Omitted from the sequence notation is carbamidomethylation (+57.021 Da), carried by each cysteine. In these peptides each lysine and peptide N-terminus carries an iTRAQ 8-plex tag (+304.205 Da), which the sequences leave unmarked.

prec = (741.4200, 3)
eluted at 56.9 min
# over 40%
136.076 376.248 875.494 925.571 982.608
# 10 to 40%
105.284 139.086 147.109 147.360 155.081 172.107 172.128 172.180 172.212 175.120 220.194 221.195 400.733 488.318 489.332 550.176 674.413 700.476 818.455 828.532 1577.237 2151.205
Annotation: y1 = 175.120; y4 = 488.318; y6 = 700.476; y8 = 828.532; y9 = 925.571; y10 = 982.608; b1 = 376.248; b2 = 489.332; b5 = 674.413; b7 = 818.455; b8 = 875.494; int(GP) = 155.081; imm Y = 136.076
Sequences that fit:
  ALGGASGGYTTGPGALVSLLR | 99%
Modified residues: only the fixed ones | Elemental formula: C91[13C]7H164N27[15N]O30 | Theoretical neutral mass: 2221.2373 Da | Mass error: +0.4 ppm | Share of listed intensity explained: 69% | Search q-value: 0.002 | Neutral mass: 2221.238 Da | Stretches of unproven order: G3-A5, S6-G7, Y9-T11, G14-A15, L16-V17, S18-L20

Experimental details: Species sampled: Capra hircus. Sample details: strain: Anhui white goat; material: ovary; itraq mix: prepubertal and pubertal ovaries. Proteins were cut into peptides with trypsin. Acquisition instrument: Q Exactive HF.